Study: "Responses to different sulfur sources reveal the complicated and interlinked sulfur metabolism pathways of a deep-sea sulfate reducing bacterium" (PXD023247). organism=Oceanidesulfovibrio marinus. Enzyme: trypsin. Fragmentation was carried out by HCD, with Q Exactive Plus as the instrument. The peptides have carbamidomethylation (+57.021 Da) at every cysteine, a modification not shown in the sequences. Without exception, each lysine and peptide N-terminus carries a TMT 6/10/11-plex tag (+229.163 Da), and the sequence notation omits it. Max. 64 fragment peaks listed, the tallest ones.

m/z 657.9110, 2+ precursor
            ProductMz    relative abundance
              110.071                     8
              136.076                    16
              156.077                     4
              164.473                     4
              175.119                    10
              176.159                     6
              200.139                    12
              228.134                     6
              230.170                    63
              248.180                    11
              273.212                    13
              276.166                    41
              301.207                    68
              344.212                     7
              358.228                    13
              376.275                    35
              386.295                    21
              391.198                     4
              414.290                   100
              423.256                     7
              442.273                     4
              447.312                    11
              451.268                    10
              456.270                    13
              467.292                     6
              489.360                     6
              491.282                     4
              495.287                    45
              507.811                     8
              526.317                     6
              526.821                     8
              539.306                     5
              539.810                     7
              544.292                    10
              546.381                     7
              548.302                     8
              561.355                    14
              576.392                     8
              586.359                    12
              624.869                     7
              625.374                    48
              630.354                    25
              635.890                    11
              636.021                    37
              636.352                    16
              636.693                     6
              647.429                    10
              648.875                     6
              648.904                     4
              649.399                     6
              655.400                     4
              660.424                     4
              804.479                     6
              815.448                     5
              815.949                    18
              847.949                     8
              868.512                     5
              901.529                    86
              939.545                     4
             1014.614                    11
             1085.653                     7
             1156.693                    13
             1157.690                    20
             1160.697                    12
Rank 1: ALPLWEK (80%); alternatively none of these (20%)
Precursor neutral mass: 1313.807 Da
Peak identities:
ion	m/z
b2	414.290
y5	901.529
b1	301.207
cleaved tag	230.170
y1	376.275
a2	386.295
a1	273.212
y6	1014.614
y5^2	451.268
y6^2	507.811
y4	804.479
precursor-NH3^2	649.399
b6	939.545
precursor-H2O^2	648.904